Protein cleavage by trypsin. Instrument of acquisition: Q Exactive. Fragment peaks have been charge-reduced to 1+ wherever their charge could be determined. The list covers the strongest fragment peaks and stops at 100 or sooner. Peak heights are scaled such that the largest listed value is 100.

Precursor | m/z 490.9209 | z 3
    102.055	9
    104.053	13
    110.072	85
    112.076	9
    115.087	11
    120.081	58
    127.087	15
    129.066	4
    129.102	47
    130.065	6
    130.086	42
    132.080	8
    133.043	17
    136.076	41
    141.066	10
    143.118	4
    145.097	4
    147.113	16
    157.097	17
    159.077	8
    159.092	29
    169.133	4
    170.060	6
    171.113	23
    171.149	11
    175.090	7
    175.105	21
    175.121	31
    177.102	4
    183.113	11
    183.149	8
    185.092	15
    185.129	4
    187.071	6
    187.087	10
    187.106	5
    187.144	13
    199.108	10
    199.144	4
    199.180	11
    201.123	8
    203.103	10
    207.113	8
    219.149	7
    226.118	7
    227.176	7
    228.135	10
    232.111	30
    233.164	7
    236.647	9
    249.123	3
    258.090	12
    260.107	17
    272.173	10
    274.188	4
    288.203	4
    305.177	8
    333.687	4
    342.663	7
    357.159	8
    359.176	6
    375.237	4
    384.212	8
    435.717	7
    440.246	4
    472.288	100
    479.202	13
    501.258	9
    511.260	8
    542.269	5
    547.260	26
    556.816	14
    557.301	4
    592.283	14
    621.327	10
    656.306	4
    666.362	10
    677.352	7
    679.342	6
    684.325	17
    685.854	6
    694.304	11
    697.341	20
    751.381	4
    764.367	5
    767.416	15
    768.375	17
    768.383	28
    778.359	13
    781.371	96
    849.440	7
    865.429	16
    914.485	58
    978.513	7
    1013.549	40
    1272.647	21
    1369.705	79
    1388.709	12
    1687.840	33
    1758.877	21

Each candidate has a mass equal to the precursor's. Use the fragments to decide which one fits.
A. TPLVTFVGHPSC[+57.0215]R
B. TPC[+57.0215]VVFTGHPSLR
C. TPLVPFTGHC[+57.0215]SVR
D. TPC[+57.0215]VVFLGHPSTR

Answer B: TPC[+57.0215]VVFTGHPSLR. Looking at matched b and y ions, we get 6 for A, 17 for B, 5 for C and 9 for D.

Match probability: 99%
Fragment assignments:
110.072	H immonium
120.081	F immonium
133.043	C(cam) immonium
171.113	a2
175.121	y1
199.108	b2
228.135	y4-17^2
236.647	y4^2
288.203	y2
305.177	y5^2
333.687	y6^2
357.159	internal-PC[+57.0215]V
359.176	internal-C[+57.0215]VV
375.237	y3
384.212	y7^2
472.288	y4
556.816	y10^2
592.283	b11^2
666.362	y6
767.416	y7
914.485	y8
1013.549	y9
1272.647	y11
1369.705	y12